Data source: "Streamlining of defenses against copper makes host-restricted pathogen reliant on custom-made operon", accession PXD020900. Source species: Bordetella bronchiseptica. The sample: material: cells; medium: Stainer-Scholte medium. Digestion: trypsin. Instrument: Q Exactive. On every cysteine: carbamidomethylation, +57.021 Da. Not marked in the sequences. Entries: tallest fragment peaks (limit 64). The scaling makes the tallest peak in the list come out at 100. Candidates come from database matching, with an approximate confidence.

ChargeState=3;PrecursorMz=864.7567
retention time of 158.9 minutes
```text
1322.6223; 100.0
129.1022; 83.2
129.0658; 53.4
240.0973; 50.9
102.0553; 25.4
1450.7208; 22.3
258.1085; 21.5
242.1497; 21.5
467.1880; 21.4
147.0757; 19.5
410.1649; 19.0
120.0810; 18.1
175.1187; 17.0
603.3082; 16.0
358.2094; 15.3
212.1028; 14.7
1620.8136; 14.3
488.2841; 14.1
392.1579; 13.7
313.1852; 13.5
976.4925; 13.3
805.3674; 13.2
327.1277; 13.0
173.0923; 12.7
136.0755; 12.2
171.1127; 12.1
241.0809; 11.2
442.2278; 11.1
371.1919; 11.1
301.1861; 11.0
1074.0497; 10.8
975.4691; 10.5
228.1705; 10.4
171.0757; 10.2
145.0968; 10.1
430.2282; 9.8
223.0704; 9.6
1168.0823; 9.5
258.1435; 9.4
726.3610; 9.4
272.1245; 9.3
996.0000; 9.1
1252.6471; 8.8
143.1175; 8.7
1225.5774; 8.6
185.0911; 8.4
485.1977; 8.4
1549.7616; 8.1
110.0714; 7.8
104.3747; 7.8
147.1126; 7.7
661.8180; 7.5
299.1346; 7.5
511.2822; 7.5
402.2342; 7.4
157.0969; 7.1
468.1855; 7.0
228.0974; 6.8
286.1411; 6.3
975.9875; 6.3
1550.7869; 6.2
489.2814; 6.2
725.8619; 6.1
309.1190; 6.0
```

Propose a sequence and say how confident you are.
{"EQSTGVEAAVAVKPSYGLSDDEIAR": "90%"}

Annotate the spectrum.
175.1187	y1
488.2841	y4
603.3082	y5
805.3674	y7
975.4691	y9
1225.5774	y11
1322.6223	y12
661.8180	y12 2+
1450.7208	y13
725.8619	y13 2+
1549.7616	y14
1620.8136	y15
996.0000	y19 2+
1074.0497	y21 2+
1168.0823	y23 2+
258.1085	b2
240.0973	b2-H2O
241.0809	b2-NH3
327.1277	b3-H2O
485.1977	b5-H2O
1252.6471	b13-H2O
102.0553	a1
129.1022	int GV-CO
143.1175	int AV-CO
157.0969	int GV
171.1127	int AV
185.0911	int PS
228.1705	int VK
242.1497	int AAV
258.1435	int TGV
272.1245	int EAA
286.1411	int GVE
313.1852	int KPS
371.1919	int VEAA
136.0755	immonium Y
726.3610	y13 2+ M+1

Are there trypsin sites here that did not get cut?
None present.

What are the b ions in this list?
b2.